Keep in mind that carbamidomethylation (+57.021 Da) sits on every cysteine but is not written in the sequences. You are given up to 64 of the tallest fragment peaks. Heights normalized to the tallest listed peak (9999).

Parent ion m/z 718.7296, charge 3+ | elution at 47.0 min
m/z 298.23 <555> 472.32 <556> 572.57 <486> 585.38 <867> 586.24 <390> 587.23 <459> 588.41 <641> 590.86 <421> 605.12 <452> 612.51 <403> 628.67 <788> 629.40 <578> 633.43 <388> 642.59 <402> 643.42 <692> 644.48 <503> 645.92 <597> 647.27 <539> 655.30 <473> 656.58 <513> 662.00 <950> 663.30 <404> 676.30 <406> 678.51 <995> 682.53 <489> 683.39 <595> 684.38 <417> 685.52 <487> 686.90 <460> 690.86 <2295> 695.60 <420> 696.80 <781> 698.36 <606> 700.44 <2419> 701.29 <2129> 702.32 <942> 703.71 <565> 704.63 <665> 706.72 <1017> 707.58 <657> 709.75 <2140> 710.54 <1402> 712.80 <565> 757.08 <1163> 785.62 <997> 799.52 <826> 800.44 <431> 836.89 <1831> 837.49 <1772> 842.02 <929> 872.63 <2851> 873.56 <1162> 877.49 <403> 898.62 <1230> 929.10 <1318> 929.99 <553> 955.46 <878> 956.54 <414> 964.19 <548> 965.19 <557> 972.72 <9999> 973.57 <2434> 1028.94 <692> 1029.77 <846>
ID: PLSLACSGGRQEVVDLLLAR
Estimated confidence: secure
Not ruled out: nothing close
Molecular formula: C92H160N28O29S; Monoisotopic mass: 2153.1627 Da; Error: +2.0 ppm; Cleavages seen: 11 of 19; Measured neutral mass: 2153.167 Da; Peptide ends: one end was not made by the enzyme
What each peak is:
m/z 298.23 <555>[b(3)] 472.32 <556>[y(4)] 572.57 <486>[?] 585.38 <867>[y(5)] 586.24 <390>[y(5) isotope] 587.23 <459>[?] 588.41 <641>[?] 590.86 <421>[?] 605.12 <452>[?] 612.51 <403>[?] 628.67 <788>[?] 629.40 <578>[?] 633.43 <388>[?] 642.59 <402>[?] 643.42 <692>[?] 644.48 <503>[?] 645.92 <597>[?] 647.27 <539>[?] 655.30 <473>[?] 656.58 <513>[y(11)++] 662.00 <950>[?] 663.30 <404>[?] 676.30 <406>[?] 678.51 <995>[b(13)++] 682.53 <489>[y(6)-H2O] 683.39 <595>[?] 684.38 <417>[?] 685.52 <487>[?] 686.90 <460>[?] 690.86 <2295>[?] 695.60 <420>[?] 696.80 <781>[?] 698.36 <606>[?] 700.44 <2419>[y(6)] 701.29 <2129>[?] 702.32 <942>[?] 703.71 <565>[?] 704.63 <665>[?] 706.72 <1017>[?] 707.58 <657>[?] 709.75 <2140>[?] 710.54 <1402>[?] 712.80 <565>[?] 757.08 <1163>[y(14)++] 785.62 <997>[b(15)++] 799.52 <826>[y(7)] 800.44 <431>[y(7) isotope] 836.89 <1831>[y(15)++] 837.49 <1772>[?] 842.02 <929>[b(16)++] 872.63 <2851>[y(16)++] 873.56 <1162>[?] 877.49 <403>[?] 898.62 <1230>[y(8) or b(17)++] 929.10 <1318>[y(17)++] 929.99 <553>[?] 955.46 <878>[b(18)++] 956.54 <414>[?] 964.19 <548>[?] 965.19 <557>[?] 972.72 <9999>[y(18)++] 973.57 <2434>[?] 1028.94 <692>[?] 1029.77 <846>[?]

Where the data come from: Sample details: run type: standard; material: synthetic tryptic peptide pool. Mass spectrometer: Orbitrap Fusion ETD. Fragmentation method: CID. Fragment masses are of low resolution, good to about 0.5 m/z. Material: synthetic peptides.